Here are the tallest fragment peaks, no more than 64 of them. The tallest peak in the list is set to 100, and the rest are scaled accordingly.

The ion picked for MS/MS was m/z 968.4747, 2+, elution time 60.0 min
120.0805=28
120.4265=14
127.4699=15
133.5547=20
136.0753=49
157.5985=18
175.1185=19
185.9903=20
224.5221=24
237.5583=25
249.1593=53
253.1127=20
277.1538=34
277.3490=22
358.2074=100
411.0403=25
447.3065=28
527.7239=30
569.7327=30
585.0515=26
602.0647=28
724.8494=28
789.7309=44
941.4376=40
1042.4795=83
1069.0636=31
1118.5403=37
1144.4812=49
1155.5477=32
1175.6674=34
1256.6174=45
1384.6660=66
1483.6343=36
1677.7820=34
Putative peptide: IYAGFGATITAYDAYPNK
Confidence: 90%
Modifications: none
Molecular formula: C91H130N20O27
Theoretical neutral mass: 1934.9414 Da
Precursor mass error: -3.4 ppm
Explained intensity: 45%
Residues the ladder does not order: I1-Y2, A3-F5, G6-A7, A11-Y15, P16-K18
Annotation:
F immonium	120.0805
Y immonium	136.0753
a2	249.1593
b2	277.1538
y3	358.2074
y8	941.4376
y9	1042.4795
y10	1155.5477
y11	1256.6174
y13	1384.6660

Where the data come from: The sample was sourced from Staphylococcus aureus. Insoluble protein fraction digested with trypsin by microwave-assisted digestion (60°C, 30 min), dried, dissolved in 0.1% formic acid; nanoAcquity UPLC coupled to Q Exactive, HCD fragmentation. Experimental condition: extract: insoluble protein fraction, trypsin digest. Peptides were generated by digestion with trypsin. Acquired on Q Exactive.